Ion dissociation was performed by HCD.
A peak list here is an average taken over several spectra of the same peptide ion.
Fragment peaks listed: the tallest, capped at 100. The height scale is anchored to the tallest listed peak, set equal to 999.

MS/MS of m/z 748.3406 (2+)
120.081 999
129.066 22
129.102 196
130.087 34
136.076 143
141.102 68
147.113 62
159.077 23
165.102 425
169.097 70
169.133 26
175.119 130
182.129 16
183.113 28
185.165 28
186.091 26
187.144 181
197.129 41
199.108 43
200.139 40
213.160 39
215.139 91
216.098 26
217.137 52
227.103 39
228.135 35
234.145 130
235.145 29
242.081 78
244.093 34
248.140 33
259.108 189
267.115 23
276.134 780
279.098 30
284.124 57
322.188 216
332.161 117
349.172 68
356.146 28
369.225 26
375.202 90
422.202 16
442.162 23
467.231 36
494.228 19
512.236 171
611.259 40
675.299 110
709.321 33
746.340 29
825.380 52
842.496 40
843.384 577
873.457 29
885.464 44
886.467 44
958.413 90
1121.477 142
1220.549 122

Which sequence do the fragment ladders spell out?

With a charge of 2+, the precursor at m/z 748.3406 amounts to 1494.667 Da as a neutral molecule.

y ladder as read from the C-terminus, with water plus a proton (19.018) as the base:
y1 147.113: +128.095 = K
y2 234.145: +87.032 = S
y3 349.172: +115.027 = D
y4 512.236: +163.064 = Y
y5 675.299: +163.063 = Y
y6 746.340: +71.041 = A
y7 843.384: +97.044 = P
y8 958.413: +115.029 = D
y9 1121.477: +163.064 = Y
y10 1220.549: +99.072 = V
Last y ion to MH+: 275.12 = perhaps F + Q, or K + M(+15.99) (order unknown)

b series (read from the N-terminus; start 1.007, a proton):
b2 276.134: +275.127 = perhaps F + Q, or K + M(+15.99) (order unknown)
b3 375.202: +99.068 = V

Result: [275.127]VYDPAYYDSK, incomplete where a mass is shown.

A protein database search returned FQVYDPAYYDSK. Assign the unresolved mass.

275.127 = FQ (calculated 275.127)
The peptide's calculated mass is 1494.667 Da.

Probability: 99%
Fragment assignments:
* 120.081 = imm F
* 129.102 = y1-H2O
* 130.087 = y1-NH3
* 136.076 = imm Y
* 141.102 = int PA-CO
* 147.113 = y1
* 169.097 = int PA
* 200.139 = int QV-CO
* 228.135 = int QV
* 234.145 = y2
* 235.145 = y2 13C
* 248.140 = a2
* 259.108 = b2-NH3
* 276.134 = b2
* 279.098 = int YD
* 284.124 = int DPA
* 332.161 = int PAY
* 349.172 = y3
* 375.202 = b3
* 422.202 = y7^2+
* 442.162 = int YYD
* 494.228 = y4-H2O
* 512.236 = y4
* 675.299 = y5
* 746.340 = y6
* 825.380 = y7-H2O
* 843.384 = y7
* 958.413 = y8
* 1121.477 = y9
* 1220.549 = y10